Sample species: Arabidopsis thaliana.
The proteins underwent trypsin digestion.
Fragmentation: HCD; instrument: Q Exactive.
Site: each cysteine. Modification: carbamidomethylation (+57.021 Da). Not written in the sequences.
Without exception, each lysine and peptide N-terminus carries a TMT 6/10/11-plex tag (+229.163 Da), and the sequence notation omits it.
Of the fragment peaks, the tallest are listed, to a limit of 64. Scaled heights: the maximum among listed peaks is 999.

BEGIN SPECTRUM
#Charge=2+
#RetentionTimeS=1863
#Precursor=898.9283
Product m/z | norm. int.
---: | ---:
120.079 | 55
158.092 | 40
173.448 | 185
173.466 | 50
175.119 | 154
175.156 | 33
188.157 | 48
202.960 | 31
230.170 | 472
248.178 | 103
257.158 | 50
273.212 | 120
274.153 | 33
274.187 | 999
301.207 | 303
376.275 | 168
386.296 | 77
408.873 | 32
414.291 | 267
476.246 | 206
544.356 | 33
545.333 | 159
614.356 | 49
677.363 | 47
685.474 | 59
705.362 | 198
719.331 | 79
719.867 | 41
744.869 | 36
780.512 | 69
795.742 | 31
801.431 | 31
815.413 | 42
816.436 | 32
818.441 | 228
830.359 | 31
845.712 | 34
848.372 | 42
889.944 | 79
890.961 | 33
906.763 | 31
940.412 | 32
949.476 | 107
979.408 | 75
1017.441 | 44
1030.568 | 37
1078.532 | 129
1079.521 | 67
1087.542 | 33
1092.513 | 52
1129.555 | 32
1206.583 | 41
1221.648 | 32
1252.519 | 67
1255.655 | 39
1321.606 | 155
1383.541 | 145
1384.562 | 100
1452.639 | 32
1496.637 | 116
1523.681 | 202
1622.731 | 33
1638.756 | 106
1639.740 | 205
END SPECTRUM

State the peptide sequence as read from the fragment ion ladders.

The precursor has m/z 898.9283 and charge 2+, which gives a neutral mass of 1795.842 Da.

y series | from C-terminus | start H2O + H+ (19.018):
y1 175.119: +156.101 = R
y2 274.187: +99.068 = V
y4 476.246: +202.059 = a mass that would fit A + M, or D + S
y6 719.331: +243.085 = a mass that would fit D + Q, or E + N, or G + W
y7 848.372: +129.041 = E
y8 979.408: +131.036 = M
y10 1252.519: +273.111 = a mass that would fit C(+57.02) + L/I, or S + W
y12 1496.637: +244.118 = a mass that would fit F + P, or L/I + M
Going from the last y ion to the whole peptide (MH+): 300.21 = A with the terminal +229.16

b series read N-terminus first; origin at a proton (1.007):
b1 301.207: +300.200 = A with the terminal +229.16
b2 414.291: +113.084 = L/I
b3 545.333: +131.042 = M
b4 705.362: +160.029 = C(+57.02)
b5 818.441: +113.079 = L/I
b6 949.476: +131.035 = M
b7 1078.532: +129.056 = E
b8 1206.583: +128.051 = Q
b9 1321.606: +115.023 = D
b11 1523.681: +202.075 = a mass that would fit A + M, or D + S
b12 1622.731: +99.050 = V
What is left from the last b ion to MH+ less water: 156.11 = R

So far the sequence reads ALMCLMEQD[202.075]VR, with masses in place of the unread parts. Read L as L or I.

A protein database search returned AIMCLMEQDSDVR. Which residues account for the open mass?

202.075 = SD (calculated 202.059)
The peptide's calculated mass is 1795.847 Da.

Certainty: confident, 99%
Matched peaks:
| m/z | ion |
|---|---|
| 175.119 | y(1) |
| 274.187 | y(2) |
| 476.246 | y(4) |
| 719.331 | y(6) |
| 848.372 | y(7) |
| 979.408 | y(8) |
| 1092.513 | y(9) |
| 1252.519 | y(10) |
| 1496.637 | y(12) |
| 301.207 | b(1) |
| 414.291 | b(2) |
| 545.333 | b(3) |
| 705.362 | b(4) |
| 818.441 | b(5) |
| 949.476 | b(6) |
| 1078.532 | b(7) |
| 1206.583 | b(8) |
| 1321.606 | b(9) |
| 1523.681 | b(11) |
| 1622.731 | b(12) |
| 158.092 | y(1)-NH3 |
| 257.158 | y(2)-NH3 |
| 830.359 | y(7)-H2O |
| 273.212 | a(1) |
| 386.296 | a(2) |
| 677.363 | a(4) |
| 230.170 | cleaved tag |